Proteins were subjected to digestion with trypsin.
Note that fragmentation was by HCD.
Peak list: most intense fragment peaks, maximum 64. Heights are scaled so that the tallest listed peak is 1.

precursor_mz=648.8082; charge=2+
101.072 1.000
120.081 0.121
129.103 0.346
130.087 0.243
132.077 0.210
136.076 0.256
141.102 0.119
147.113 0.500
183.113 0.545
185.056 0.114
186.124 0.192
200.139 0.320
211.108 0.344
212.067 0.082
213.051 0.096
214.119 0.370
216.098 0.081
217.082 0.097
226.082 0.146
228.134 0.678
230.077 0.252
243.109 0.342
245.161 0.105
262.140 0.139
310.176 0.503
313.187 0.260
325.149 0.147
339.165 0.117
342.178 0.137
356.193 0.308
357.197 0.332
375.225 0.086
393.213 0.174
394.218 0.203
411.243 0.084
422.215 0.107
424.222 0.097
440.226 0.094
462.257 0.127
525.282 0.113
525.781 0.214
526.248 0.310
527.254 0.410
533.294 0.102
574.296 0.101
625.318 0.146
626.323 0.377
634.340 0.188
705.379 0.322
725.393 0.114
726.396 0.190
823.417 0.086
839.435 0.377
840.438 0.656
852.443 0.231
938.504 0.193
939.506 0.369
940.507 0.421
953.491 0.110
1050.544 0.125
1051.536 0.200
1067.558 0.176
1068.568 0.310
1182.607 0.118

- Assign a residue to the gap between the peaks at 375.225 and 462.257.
  The gap amounts to 87.032; the matching residue is serine (S) at residue mass 87.032.

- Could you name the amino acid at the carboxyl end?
  K, that is, lysine.

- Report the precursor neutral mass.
  1295.602 Da. Working: subtract the proton mass 1.00728 from the m/z, then multiply by 2.

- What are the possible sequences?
  DNNTFATASLDK, probability 99%

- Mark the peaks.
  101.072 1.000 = ?
120.081 0.121 = imm F
129.103 0.346 = y1-H2O
130.087 0.243 = y1-NH3
132.077 0.210 = ?
136.076 0.256 = ?
141.102 0.119 = ?
147.113 0.500 = y1
183.113 0.545 = ?
185.056 0.114 = ?
186.124 0.192 = ?
200.139 0.320 = ?
211.108 0.344 = ?
212.067 0.082 = b2-H2O
213.051 0.096 = b2-NH3
214.119 0.370 = ?
216.098 0.081 = ?
217.082 0.097 = ?
226.082 0.146 = ?
228.134 0.678 = ?
230.077 0.252 = b2
243.109 0.342 = ?
245.161 0.105 = ?
262.140 0.139 = y2
310.176 0.503 = ?
313.187 0.260 = ?
325.149 0.147 = ?
339.165 0.117 = ?
342.178 0.137 = ?
356.193 0.308 = ?
357.197 0.332 = ?
375.225 0.086 = y3
393.213 0.174 = ?
394.218 0.203 = ?
411.243 0.084 = ?
422.215 0.107 = ?
424.222 0.097 = ?
440.226 0.094 = ?
462.257 0.127 = y4
525.282 0.113 = ?
525.781 0.214 = ?
526.248 0.310 = ?
527.254 0.410 = ?
533.294 0.102 = y5
574.296 0.101 = ?
625.318 0.146 = ?
626.323 0.377 = ?
634.340 0.188 = y6
705.379 0.322 = y7
725.393 0.114 = ?
726.396 0.190 = ?
823.417 0.086 = ?
839.435 0.377 = ?
840.438 0.656 = ?
852.443 0.231 = y8
938.504 0.193 = ?
939.506 0.369 = ?
940.507 0.421 = ?
953.491 0.110 = y9
1050.544 0.125 = ?
1051.536 0.200 = ?
1067.558 0.176 = ?
1068.568 0.310 = ?
1182.607 0.118 = ?

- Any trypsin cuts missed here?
  Missed sites: 0.

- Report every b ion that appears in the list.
  b2.